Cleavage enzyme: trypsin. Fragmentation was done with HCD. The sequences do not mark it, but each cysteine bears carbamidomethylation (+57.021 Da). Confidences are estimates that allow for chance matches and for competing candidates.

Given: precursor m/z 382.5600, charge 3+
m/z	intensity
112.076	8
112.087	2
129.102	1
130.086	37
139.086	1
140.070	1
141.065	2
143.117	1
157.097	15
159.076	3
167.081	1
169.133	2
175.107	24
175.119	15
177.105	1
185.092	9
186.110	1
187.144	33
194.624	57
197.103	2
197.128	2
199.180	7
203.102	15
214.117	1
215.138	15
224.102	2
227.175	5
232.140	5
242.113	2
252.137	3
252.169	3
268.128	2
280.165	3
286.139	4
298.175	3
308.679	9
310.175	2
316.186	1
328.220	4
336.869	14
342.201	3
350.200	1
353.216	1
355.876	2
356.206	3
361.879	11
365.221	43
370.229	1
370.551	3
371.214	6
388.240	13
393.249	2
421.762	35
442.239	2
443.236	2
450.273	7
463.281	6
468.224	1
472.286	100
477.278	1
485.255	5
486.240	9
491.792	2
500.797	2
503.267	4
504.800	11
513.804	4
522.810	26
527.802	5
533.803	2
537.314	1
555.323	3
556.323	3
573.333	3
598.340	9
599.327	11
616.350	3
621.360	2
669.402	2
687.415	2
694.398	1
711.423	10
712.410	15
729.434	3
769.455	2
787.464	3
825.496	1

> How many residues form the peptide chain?
It has 10 residues.

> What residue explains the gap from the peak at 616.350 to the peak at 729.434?
Gap of 113.084 observed, consistent with residue mass 113.084 for leucine or isoleucine (L/I).

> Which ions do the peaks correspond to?
175.119  y1 +R
388.240  y3 +GR
194.624  y3++
503.267  y4 +D
252.137  y4++
616.350  y5 +L
308.679  y5++
729.434  y6 +L
365.221  y6++
421.762  y7++ +I
472.286  y8++ +T
522.810  y9++ +T
203.102  b2 +TT
370.229  y3-H2O
371.214  y3-NH3
186.110  y3-NH3++
485.255  y4-H2O
486.240  y4-NH3
598.340  y5-H2O
599.327  y5-NH3
711.423  y6-H2O
712.410  y6-NH3
825.496  y7-NH3
463.281  y8-H2O++
513.804  y9-H2O++
185.092  b2-H2O
286.139  b3-H2O
175.107  a2
573.333  p++
187.144  internal TI-CO
197.128  internal TI-H2O
199.180  internal IL-CO
215.138  internal TI
227.175  internal IL
298.175  internal TTI-H2O
316.186  internal TTI
328.220  internal TIL
342.201  internal LLD
442.239  internal LDGR
112.087  imm(R-NH3)

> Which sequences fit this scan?
  TTTILLDGRR (confidence 0.99)

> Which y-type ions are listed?
y1, y3, y4, y5, y6, y7, y8 and y9.

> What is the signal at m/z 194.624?
The signal at m/z 194.624 is annotated y3++: the last 3 residues (GRR), charge 2+.

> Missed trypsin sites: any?
The enzyme failed to cut after R9, giving a count of 1.